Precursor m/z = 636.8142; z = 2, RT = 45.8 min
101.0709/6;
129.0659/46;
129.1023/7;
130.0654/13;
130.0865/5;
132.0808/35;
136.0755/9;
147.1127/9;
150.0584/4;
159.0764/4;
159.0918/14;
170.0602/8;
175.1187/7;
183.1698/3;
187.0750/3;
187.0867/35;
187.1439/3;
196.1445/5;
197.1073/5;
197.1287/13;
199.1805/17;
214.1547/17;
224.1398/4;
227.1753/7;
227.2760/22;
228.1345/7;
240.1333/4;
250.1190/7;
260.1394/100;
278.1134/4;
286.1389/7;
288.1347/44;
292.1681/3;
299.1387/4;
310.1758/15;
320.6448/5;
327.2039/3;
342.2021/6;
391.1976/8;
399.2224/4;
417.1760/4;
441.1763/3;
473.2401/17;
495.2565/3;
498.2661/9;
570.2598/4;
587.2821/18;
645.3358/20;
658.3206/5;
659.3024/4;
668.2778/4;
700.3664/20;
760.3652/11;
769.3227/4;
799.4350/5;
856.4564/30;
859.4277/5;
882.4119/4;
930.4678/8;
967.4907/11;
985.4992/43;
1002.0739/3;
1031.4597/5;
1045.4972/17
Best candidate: TWEGVLNYYK
Posterior probability: 0.90
Next best: none
PTMs: none; Elemental formula: C61H85N13O17; Calculated monoisotopic mass: 1271.6186 Da; Precursor error: -3.8 ppm; Cleavages seen: 8 of 9; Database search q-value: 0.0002; Neutral mass: 1271.614 Da; Cleavage: one end was not made by the enzyme; Order taken from the database: T1-W2
Explained peaks: y1-H2O at 129.1023; y1-NH3 at 130.0865; imm(Y) at 136.0755; y1 at 147.1127; imm(W) at 159.0918; LN internal at 228.1345; NY-CO internal at 250.1190; a2 at 260.1394; NY internal at 278.1134; EGV internal at 286.1389; b2 at 288.1347; y2-H2O at 292.1681; y2 at 310.1758; VLN internal at 327.2039; LNY internal at 391.1976; EGVL internal at 399.2224; b3 at 417.1760; NYY internal at 441.1763; y3 at 473.2401; y4-NH3 at 570.2598; y4 at 587.2821; y5 at 700.3664; y6 at 799.4350; y7 at 856.4564; y8-H2O at 967.4907; y8 at 985.4992

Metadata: Protease used: trypsin. Acquired with HCD fragmentation.